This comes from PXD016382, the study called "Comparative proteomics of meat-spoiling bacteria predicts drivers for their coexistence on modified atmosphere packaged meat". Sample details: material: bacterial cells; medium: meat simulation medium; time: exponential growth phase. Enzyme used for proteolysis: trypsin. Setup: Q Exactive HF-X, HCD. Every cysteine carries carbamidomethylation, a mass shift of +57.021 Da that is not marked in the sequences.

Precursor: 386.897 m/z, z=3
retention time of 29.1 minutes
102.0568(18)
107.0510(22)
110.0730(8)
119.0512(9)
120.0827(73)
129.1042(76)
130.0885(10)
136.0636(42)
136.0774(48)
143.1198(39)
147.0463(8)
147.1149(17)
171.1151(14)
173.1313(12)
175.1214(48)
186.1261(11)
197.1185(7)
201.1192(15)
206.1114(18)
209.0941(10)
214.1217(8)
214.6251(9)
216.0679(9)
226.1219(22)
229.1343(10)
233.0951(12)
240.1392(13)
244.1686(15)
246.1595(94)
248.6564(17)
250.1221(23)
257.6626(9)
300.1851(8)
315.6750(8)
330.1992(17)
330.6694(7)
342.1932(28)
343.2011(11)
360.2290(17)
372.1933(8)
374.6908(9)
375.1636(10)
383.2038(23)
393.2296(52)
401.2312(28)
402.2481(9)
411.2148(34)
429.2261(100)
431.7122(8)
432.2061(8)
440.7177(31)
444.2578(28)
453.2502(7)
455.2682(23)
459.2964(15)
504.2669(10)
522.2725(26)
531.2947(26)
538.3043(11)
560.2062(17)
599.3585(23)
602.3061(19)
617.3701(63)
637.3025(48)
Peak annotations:
y1+ +K 147.1149
y3+ +NV 360.2290
y4+ +V 459.2964
y6+ +GT 617.3701
b3+ +RGQ 342.1932
b4+ +S 429.2261
y1-H2O+ 129.1042
y1-NH3+ 130.0885
y3-NH3+ 343.2011
y6-H2O+ 599.3585
y6-H2O++ 300.1851
b4-H2O+ 411.2148
b4-H2O++ 206.1114
a4+ 401.2312
internal-GTVN 372.1933
Candidate: RGQSIGTVNVK
Match confidence: very strong
Modified residues: none | Formula: C48H87N17O16 | Matched intensity: 31% | Bond coverage: 6 of 10 | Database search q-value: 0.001 | Order not shown by the fragments: R1-Q3, G6-T7, N9-V10